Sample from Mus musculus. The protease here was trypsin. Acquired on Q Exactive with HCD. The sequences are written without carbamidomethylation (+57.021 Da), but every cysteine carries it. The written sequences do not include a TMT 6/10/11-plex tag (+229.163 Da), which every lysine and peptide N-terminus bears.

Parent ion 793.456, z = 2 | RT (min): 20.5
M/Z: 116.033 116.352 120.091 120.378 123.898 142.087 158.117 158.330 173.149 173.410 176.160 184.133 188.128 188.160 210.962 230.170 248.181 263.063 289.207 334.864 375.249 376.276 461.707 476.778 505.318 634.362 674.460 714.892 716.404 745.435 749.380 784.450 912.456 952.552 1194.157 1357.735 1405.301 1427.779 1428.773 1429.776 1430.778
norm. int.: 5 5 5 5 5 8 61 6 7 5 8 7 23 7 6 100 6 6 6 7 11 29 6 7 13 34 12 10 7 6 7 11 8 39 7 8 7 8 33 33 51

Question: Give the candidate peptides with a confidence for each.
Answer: SKYDEEK
Match probability: 98%
Runners-up: -

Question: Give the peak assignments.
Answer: tag ion (230.170), a1 (289.207), y1 (376.276), b4++ (476.778), y2 (505.318), y3 (634.362), b2 (674.460), y4 (749.380), p-H2O++ (784.450), y5 (912.456), b4 (952.552)

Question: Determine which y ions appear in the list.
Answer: y1, y2, y3, y4 and y5.

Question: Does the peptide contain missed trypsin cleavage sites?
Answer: 1, namely after K2.

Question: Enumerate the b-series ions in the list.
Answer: b2 and b4.

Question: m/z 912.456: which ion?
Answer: Ion y5 is the peak at m/z 912.456: the last 5 residues (YDEEK), charge 1+.